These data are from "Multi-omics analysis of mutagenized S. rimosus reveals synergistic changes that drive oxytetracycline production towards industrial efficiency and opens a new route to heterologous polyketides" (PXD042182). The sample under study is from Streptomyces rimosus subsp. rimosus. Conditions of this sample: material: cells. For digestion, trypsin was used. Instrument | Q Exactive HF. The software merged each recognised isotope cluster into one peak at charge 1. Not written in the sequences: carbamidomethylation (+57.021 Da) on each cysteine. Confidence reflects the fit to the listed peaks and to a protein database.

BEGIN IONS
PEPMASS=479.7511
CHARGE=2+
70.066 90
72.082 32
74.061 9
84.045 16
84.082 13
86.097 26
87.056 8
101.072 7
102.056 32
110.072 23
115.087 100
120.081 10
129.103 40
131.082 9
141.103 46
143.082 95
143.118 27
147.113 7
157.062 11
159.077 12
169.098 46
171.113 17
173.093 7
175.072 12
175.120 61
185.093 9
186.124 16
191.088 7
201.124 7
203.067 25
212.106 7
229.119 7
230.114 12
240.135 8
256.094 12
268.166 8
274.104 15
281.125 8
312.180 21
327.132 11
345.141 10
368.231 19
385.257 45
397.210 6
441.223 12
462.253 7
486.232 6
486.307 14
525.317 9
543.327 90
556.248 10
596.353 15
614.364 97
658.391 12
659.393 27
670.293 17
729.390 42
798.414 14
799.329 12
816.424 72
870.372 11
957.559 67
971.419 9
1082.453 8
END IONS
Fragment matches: {"imm(P)": 70.066, "imm(T)": 74.061, "imm(L/I)": 86.097, "a2+": 115.087, "AS-CO internal": 131.082, "b2+": 143.082, "AS internal": 159.077, "SD-CO internal": 175.072, "y1+": 175.120, "SD internal": 203.067, "b3-H2O+": 212.106, "b3+": 230.114, "ASD-H2O internal": 256.094, "ASD internal": 274.104, "b4-H2O+": 327.132, "b4+": 345.141, "y3-NH3+": 368.231, "y3+": 385.257, "y4+": 486.307, "y5-H2O+": 525.317, "y5+": 543.327, "y6-H2O+": 596.353, "y6+": 614.364, "y7+": 729.390, "y8-H2O+": 798.414, "y8+": 816.424}
Hits:
1) AASDAGTPIR (0.99)
Monoisotopic mass: 957.4880 Da; Mass error: -0.3 ppm; Backbone bonds with an ion: 7 of 9; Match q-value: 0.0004; Organism: Streptomyces rimosus; Measured neutral mass: 957.488 Da